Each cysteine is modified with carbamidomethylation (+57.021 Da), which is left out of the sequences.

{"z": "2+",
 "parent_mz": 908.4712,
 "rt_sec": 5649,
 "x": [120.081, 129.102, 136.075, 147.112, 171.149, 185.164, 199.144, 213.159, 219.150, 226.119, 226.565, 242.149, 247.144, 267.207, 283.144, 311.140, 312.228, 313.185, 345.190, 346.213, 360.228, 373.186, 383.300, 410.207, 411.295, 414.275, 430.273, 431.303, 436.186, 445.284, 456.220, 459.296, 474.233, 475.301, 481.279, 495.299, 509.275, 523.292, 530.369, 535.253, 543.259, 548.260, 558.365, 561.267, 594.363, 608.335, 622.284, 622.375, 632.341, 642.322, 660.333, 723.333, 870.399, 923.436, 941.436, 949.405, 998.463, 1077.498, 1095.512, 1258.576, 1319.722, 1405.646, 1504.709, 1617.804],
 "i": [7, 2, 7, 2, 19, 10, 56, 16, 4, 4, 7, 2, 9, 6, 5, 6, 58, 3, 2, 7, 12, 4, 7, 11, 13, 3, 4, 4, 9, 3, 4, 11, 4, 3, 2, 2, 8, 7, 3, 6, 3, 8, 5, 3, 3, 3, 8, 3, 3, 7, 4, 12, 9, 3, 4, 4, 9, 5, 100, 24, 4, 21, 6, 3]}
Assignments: 147.112 is y1, 436.186 is y3, 535.253 is y4, 622.284 is y5, 723.333 is y6, 870.399 is y7, 941.436 is y8, 998.463 is y9, 1095.512 is y10, 548.260 is y10(2+), 1258.576 is y11, 1405.646 is y12, 1504.709 is y13, 1617.804 is y14, 199.144 is b2, 312.228 is b3, 411.295 is b4, 558.365 is b5, 129.102 is y1-18, 923.436 is y8-18, 1077.498 is y10-18, 171.149 is a2, 383.300 is a4, 530.369 is a5, 185.164 is int. VL-28, 213.159 is int. VL, 219.150 is int. VF-28, 226.119 is int. PGA, 247.144 is int. VF, 283.144 is int. FY-28, 311.140 is int. FY, 360.228 is int. LVF, 373.186 is int. PGAF, 410.207 is int. VFY, 459.296 is int. VLVF, 474.233 is int. PGAFT, 523.292 is int. LVFY, 561.267 is int. PGAFTS, 120.081 is immonium F, 136.075 is immonium Y
Proposed peptide: VVLVFYPGAFTSVCEK (99%)
Mods: only the fixed ones; Chemical formula: C86H130N18O23S; Intensity explained: 85%; Cleavages seen: 13 of 15; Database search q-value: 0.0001; Protein's organism: Fervidobacterium pennivorans; Measured neutral mass: 1814.928 Da; Residues whose order the peaks leave open: C14-E15

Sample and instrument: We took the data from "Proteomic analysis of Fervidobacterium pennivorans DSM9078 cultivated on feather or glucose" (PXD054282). Taxon: Fervidobacterium pennivorans DSM 9078. The sample: strain: DSM 9078; genome: CP003260. Protease for the digest: trypsin. Data were collected on Orbitrap Exploris 480.